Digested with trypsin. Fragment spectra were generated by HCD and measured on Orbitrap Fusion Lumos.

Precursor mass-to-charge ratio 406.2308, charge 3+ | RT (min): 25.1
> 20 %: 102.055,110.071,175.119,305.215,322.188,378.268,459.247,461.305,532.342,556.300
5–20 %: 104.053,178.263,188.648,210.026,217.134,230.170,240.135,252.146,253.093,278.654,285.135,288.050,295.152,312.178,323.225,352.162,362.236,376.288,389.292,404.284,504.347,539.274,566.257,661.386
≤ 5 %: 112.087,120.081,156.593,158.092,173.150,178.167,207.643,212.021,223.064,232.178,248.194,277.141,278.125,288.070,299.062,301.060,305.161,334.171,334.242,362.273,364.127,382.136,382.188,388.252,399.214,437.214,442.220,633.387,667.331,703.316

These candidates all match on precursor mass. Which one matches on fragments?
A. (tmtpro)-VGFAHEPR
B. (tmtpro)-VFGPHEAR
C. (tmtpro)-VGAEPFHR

Choice C, (tmtpro)-VGAEPFHR. Totals of matched b and y ions: 4 for A, 3 for B and 10 for C.

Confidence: 99%
Marked peaks: 175.119 (y1 +R), 312.178 (y2 +H), 156.593 (y2 2+), 459.247 (y3 +F), 556.300 (y4 +P), 278.654 (y4 2+), 404.284 (b1 +(tmtpro)-V), 461.305 (b2 +G), 532.342 (b3 +A), 661.386 (b4 +E), 158.092 (y1-NH3), 295.152 (y2-NH3), 442.220 (y3-NH3), 539.274 (y4-NH3), 667.331 (y5-H2O), 334.171 (y5-H2O 2+), 376.288 (a1), 504.347 (a3), 633.387 (a4), 285.135 (int. FH), 382.188 (int. PFH), 102.055 (imm(E)), 110.071 (imm(H)), 112.087 (imm(R-NH3)), 120.081 (imm(F)), 305.215 (tag ion)